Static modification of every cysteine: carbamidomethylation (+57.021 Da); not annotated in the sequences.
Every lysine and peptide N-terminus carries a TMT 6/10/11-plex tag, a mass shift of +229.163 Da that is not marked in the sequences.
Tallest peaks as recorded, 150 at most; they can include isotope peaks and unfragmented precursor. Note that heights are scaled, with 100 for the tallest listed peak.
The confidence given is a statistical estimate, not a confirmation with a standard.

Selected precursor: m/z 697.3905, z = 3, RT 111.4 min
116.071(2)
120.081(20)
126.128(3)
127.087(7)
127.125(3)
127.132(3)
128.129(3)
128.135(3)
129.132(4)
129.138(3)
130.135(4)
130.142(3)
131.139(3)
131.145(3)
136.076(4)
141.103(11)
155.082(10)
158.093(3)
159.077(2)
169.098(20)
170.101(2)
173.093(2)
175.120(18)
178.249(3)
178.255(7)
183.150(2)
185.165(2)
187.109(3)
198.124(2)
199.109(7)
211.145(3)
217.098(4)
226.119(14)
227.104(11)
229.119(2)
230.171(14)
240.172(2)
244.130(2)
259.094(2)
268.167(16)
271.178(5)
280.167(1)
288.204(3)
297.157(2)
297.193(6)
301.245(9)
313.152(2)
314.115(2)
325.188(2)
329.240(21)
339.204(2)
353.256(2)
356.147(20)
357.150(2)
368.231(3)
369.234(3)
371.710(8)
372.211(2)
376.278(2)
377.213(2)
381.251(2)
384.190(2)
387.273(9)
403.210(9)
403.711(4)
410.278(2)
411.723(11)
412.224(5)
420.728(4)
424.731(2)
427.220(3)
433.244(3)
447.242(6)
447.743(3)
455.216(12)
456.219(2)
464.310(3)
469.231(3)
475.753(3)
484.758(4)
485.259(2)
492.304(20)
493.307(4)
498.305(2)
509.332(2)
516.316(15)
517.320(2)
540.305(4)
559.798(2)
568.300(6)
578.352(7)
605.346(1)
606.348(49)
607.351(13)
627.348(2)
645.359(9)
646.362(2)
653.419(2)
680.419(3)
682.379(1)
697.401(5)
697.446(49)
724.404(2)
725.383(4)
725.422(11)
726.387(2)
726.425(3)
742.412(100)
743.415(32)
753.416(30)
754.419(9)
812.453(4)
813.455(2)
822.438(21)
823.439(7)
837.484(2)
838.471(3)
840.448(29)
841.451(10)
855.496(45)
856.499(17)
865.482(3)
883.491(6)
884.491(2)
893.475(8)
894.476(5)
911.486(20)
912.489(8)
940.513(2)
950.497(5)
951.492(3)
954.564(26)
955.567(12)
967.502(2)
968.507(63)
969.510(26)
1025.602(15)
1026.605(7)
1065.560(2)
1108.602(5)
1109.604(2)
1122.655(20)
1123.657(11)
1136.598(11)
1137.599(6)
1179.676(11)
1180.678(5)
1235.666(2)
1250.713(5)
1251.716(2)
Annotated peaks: y1 (175.120), y2 (288.204), y3 (387.273), y4 (516.316), y5 (645.359), y6 (742.412), y6^2 (371.710), y7 (855.496), y8 (954.564), y9 (1025.602), y10 (1122.655), y11 (1179.676), y12 (1250.713), b1 (329.240), b2 (492.304), b3 (606.348), b4 (753.416), b5 (840.448), b6 (911.486), b7 (968.507), b8 (1065.560), b9 (1136.598), b10 (1235.666), y1-NH3 (158.093), y2-NH3 (271.178), y4-H2O (498.305), y5-H2O (627.348), y6-H2O (724.404), y6-NH3 (725.383), y7-H2O (837.484), y7-NH3 (838.471), b5-H2O (822.438), b6-H2O (893.475), b7-H2O (950.497), a1 (301.245), a2 (464.310), a3 (578.352), a4 (725.422), a5 (812.453), a6 (883.491), a7 (940.513), a9 (1108.602), internal GP-CO (127.087), internal PA-CO (141.103), internal GP (155.082), internal SA (159.077), internal PA (169.098), internal LP-CO (183.150), internal PE-CO (199.109), internal LP (211.145), internal AGP (226.119), internal PE (227.104), internal EV (229.119), internal EE (259.094), internal PAV (268.167), internal AGPA (297.157), internal SAGP (313.152), internal GPAV (325.188), internal PEE (356.147), internal PAVL (381.251), internal PEEV (455.216), internal LPEE (469.231), internal PEEVL (568.300), internal PAVLPE (607.351), F immonium (120.081), Y immonium (136.076), cleaved tag (230.171), tag reporter (126.128), tag reporter (127.125), tag reporter (127.132), tag reporter (128.129), tag reporter (128.135), tag reporter (129.132), tag reporter (129.138), tag reporter (130.135), tag reporter (130.142), tag reporter (131.139), tag reporter (131.145), internal PA iso1 (170.101), internal PEE iso1 (357.150), y6^2 iso1 (372.211), internal PEEV iso1 (456.219), b2 iso1 (493.307), y4 iso1 (517.320), y5 iso1 (646.362), y6-NH3 iso1 (726.387), a4 iso1 (726.425), y6 iso1 (743.415), b4 iso1 (754.419), a5 iso1 (813.455), b5-H2O iso1 (823.439), b5 iso1 (841.451), y7 iso1 (856.499), a6 iso1 (884.491), b6-H2O iso1 (894.476), b6 iso1 (912.489), b7-H2O iso1 (951.492), y8 iso1 (955.567), b7 iso1 (969.510), y9 iso1 (1026.605), a9 iso1 (1109.604), y10 iso1 (1123.657), b9 iso1 (1137.599), y11 iso1 (1180.678), y12 iso1 (1251.716)
Assignment: VYNFSAGPAVLPEEVLR, 99%
Modified residues: only the fixed ones | Share of listed intensity explained: 85% | Protein's organism: Desulfitobacterium hafniense | Measured neutral mass: 2089.150 Da | Residues the ladder does not order: none

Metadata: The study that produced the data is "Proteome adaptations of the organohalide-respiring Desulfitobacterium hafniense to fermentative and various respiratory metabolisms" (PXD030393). Sampled organism(s): Desulfitobacterium hafniense DCB-2. Sample details: strain: DCB-2; material: cells; extract: OFF-Gel peptide fraction; fraction: 02. Digested with trypsin. Setup: Orbitrap Fusion Lumos, HCD.